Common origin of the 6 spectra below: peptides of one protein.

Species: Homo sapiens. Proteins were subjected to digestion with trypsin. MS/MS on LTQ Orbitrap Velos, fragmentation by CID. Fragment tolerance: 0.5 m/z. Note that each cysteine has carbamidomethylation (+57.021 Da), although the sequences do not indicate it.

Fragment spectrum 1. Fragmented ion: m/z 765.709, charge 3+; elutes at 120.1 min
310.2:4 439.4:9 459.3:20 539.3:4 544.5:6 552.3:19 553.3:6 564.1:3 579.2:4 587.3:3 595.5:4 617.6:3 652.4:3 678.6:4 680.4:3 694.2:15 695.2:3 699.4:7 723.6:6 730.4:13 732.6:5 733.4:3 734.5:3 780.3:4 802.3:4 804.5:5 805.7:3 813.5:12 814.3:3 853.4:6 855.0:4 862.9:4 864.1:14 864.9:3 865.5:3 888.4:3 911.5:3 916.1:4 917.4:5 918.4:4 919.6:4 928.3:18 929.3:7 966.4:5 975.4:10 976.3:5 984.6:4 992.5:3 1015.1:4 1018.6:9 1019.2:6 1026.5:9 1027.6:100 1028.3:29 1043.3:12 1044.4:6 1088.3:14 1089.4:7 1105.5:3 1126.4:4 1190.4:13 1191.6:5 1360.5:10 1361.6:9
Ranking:
1. QLPFR[+6.0201]GDDGIFDDNFIEER[+6.0201]	near certain, 99%
Fragment ions:
  310.2 y2+
  439.4 y3+
  459.3 b8-H2O++
  552.3 y4+
  652.4 y10++
  699.4 y5+
  802.3 b7-H2O+
  813.5 y6+
  814.3 y6+ isotope
  911.5 y7-NH3+
  917.4 b8-H2O+
  928.3 y7+
  929.3 y7+ isotope
  975.4 b9-NH3+
  976.3 b9-NH3+ isotope
  992.5 b9+
  1018.6 y17-H2O++
  1026.5 y8-NH3+
  1027.6 y17++
  1043.3 y8+
  1044.4 y8+ isotope
  1105.5 b10+
  1190.4 y9+
  1191.6 y9+ isotope
  1360.5 y11+
  1361.6 y11+ isotope

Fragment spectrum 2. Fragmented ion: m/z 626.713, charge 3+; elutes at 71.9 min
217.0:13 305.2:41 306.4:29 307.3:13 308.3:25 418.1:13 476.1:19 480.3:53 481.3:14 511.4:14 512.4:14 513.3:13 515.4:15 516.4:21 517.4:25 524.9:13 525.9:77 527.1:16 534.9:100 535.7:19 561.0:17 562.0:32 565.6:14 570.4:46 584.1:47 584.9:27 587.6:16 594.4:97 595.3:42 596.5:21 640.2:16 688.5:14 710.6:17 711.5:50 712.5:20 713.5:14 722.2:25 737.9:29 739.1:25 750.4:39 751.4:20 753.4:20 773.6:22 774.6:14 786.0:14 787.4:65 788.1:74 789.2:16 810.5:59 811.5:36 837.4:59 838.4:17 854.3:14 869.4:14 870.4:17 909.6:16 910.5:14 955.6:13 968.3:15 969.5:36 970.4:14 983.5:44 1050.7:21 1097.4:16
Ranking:
1. SELER[+6.0201]ESK[+4.0251]VVVPPLPGK[+4.0251]	near certain, 99%
Fragment ions:
  217.0 b2+
  305.2 y3+
  515.4 y5+
  534.9 b9++
  584.1 b10++
  594.4 y6-H2O+
  595.3 y6-H2O+ isotope
  710.6 y13++
  711.5 y7+
  712.5 y7+ isotope
  750.4 b6+
  751.4 b6+ isotope
  787.4 b14++
  810.5 y8+
  811.5 y8+ isotope
  837.4 b7+
  838.4 b7+ isotope
  909.6 y9+
  969.5 b8+
  970.4 b8+ isotope

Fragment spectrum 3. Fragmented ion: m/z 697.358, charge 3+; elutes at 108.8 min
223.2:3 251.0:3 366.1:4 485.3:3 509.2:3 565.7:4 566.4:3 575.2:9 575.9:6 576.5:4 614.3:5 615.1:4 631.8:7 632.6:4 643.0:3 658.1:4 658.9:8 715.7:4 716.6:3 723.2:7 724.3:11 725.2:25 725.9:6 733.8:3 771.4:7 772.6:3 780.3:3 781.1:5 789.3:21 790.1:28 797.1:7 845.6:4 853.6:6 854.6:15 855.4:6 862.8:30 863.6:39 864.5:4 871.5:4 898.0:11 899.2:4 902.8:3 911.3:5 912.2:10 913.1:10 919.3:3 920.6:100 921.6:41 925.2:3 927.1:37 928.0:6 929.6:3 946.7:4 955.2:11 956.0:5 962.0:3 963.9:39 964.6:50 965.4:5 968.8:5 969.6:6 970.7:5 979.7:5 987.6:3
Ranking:
1. YSDFEWLR[+6.0201]SELER[+6.0201]ESK[+4.0251]	near certain, 99%
Fragment ions:
  223.2 a2+
  251.0 b2+
  366.1 b3+
  575.2 y9++
  725.2 y11++
  771.4 y6+
  772.6 y6+ isotope
  789.3 y12++
  862.8 y13++ or b13++
  920.6 y14++
  927.1 b14++
  955.2 y15-H2O++
  963.9 y15++
  987.6 y8+

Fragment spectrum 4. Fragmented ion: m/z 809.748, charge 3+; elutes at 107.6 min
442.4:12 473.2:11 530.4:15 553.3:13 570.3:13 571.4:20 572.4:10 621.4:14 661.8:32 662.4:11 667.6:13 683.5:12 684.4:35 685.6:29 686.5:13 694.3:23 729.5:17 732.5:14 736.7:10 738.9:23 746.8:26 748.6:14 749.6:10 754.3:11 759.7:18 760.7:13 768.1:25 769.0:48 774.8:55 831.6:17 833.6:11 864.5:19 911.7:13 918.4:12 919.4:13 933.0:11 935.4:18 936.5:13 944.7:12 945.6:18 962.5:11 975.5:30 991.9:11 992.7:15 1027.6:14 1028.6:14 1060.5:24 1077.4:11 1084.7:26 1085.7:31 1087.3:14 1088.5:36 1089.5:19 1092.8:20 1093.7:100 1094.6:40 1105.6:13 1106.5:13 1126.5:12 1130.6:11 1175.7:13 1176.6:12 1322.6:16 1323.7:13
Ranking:
1. QLPFR[+6.0201]GDDGIFDDNFIEER[+6.0201]K[+4.0251]	near certain, 99%
Fragment ions:
  442.4 y3+
  553.3 b10++ or y4-H2O+
  571.4 y4+
  661.8 y10++
  684.4 y5+
  746.8 y12++
  831.6 y6+
  918.4 b8-NH3+
  935.4 b8+
  936.5 b8+ isotope
  945.6 y7+
  975.5 b9-NH3+
  992.7 b9+
  1060.5 y8+
  1093.7 y18++
  1105.6 b10+
  1175.7 y9+
  1176.6 y9+ isotope
  1322.6 y10+
  1323.7 y10+ isotope

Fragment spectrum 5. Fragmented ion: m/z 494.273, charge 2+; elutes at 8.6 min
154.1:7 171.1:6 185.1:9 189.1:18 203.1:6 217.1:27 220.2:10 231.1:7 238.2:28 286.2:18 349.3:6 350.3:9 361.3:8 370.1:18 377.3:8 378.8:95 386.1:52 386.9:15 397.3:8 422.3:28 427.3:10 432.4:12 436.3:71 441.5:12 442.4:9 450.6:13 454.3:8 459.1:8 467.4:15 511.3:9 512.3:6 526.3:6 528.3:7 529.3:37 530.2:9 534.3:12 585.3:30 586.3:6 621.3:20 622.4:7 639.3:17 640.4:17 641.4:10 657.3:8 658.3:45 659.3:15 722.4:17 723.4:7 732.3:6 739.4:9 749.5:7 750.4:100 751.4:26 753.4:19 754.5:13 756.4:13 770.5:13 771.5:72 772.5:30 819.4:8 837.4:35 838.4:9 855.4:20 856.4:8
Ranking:
1. SELER[+6.0201]ESK[+4.0251]	near certain, 99%
Fragment ions:
  189.1 a2+
  217.1 b2+
  220.2 y2-H2O+
  238.2 y2+
  349.3 y3-H2O+
  386.1 y6++
  459.1 b4+
  511.3 y4-H2O+
  529.3 y4+
  530.2 y4+ isotope
  621.3 b5+
  622.4 b5+ isotope
  640.4 y5-H2O+
  658.3 y5+
  659.3 y5+ isotope
  722.4 a6+
  732.3 b6-H2O+
  750.4 b6+
  751.4 b6+ isotope
  753.4 y6-H2O+
  771.5 y6+
  772.5 y6+ isotope
  819.4 b7-H2O+
  837.4 b7+
  838.4 b7+ isotope

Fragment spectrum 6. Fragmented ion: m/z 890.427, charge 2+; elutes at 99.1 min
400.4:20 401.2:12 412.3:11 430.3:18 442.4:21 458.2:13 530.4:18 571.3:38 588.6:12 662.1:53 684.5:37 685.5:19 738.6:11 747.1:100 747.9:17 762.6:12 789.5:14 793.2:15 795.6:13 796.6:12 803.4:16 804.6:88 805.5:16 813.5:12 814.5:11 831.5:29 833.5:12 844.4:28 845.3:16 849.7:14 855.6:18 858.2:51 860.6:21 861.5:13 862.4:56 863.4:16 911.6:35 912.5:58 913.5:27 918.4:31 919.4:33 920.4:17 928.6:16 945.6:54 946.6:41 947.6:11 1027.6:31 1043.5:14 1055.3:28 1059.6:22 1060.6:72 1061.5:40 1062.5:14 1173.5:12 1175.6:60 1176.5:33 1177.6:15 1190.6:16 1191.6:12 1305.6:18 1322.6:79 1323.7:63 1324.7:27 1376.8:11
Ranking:
1. GDDGIFDDNFIEER[+6.0201]K[+4.0251]	near certain, 99%
Fragment ions:
  430.3 a5+
  442.4 y3+
  458.2 b5+
  571.3 y4+
  588.6 y9++
  662.1 y10++
  684.5 y5+
  685.5 y5+ isotope
  747.1 y12++
  804.6 y13++
  813.5 y6-H2O+
  831.5 y6+
  945.6 y7+
  946.6 y7+ isotope
  1043.5 y8-NH3+
  1060.6 y8+
  1061.5 y8+ isotope
  1175.6 y9+
  1176.5 y9+ isotope
  1305.6 y10-NH3+
  1322.6 y10+
  1323.7 y10+ isotope

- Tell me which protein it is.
  Sorting nexin-3 (SNX3, O60493).

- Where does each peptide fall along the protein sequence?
  YSDFEWLRSELERESK (71-86), SELERESK (79-86), SELERESKVVVPPLPGK (79-95), QLPFRGDDGIFDDNFIEER (100-118), QLPFRGDDGIFDDNFIEERK (100-119), GDDGIFDDNFIEERK (105-119).

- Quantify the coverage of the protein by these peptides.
  Of the 162 residues in the protein, the peptides cover 45, or 28%.